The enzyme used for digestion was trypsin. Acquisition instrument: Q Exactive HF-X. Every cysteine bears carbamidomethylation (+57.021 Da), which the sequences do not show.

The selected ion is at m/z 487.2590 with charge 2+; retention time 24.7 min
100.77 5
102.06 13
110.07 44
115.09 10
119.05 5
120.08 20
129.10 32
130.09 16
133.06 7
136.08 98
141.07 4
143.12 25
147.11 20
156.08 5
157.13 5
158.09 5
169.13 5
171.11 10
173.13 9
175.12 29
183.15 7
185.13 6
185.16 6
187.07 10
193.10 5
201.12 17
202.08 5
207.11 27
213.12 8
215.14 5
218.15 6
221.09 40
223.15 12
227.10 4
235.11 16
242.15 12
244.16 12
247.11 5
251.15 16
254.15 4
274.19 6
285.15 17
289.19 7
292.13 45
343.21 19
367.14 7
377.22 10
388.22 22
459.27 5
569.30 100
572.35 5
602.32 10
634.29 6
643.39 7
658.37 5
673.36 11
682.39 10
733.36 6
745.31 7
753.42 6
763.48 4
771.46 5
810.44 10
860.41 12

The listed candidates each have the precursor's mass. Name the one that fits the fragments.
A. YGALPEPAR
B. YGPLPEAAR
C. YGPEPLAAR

Best fit: A

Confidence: almost certain
Annotated peaks: immonium E = 102.06; immonium Y = 136.08; internal-AL-CO = 157.13; y1-NH3 = 158.09; y1 = 175.12; internal-AL = 185.13; a2 = 193.10; b2 = 221.09; internal-PE = 227.10; internal-GAL = 242.15; y5 2+ = 285.15; b3 = 292.13; y3 = 343.21; y7 2+ = 377.22; y5 = 569.30; y6 = 682.39; y7 = 753.42; y8 = 810.44